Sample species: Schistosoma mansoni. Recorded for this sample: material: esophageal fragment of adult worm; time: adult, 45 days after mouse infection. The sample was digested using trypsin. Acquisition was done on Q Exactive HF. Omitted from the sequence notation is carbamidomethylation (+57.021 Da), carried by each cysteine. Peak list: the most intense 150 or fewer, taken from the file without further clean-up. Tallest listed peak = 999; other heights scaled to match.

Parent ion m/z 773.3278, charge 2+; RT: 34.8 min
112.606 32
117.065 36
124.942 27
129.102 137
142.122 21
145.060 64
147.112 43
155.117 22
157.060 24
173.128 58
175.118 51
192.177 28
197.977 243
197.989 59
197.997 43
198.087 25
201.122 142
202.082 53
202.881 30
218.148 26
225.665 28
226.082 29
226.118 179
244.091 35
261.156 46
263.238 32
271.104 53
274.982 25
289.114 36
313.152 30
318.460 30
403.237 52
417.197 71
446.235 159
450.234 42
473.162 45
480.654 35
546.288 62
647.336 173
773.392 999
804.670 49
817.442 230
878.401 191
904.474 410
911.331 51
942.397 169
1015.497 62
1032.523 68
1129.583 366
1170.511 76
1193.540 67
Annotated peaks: 117.065 a2, 129.102 y1-H2O, 145.060 b2, 147.112 y1, 202.082 b3, 261.156 y2, 271.104 b4-H2O, 289.114 b4, 446.235 y4, 473.162 b6-H2O, 878.401 y8-CH4SO, 942.397 y8, 1170.511 y10, 1193.540 y11-CH4SO
Best candidate: SGGSSDISDM[Oxidation]FGQNK
Match probability: 99%
Chemical formula: C61H96N18O27S
Share of listed intensity explained: 23%
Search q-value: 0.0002
Organism: Schistosoma mansoni
Order not fixed by the main ion series: S1-G2, D6-I7, S8-F11, G12-Q13
Probable second peptide in the scan: LSTDPQSGLTAEQAK (2+, m/z 773.39): 201.122 b2, 218.148 y2, 417.197 b4, 546.288 y5, 647.336 y6, 817.442 y8, 904.474 y9, 1129.583 y11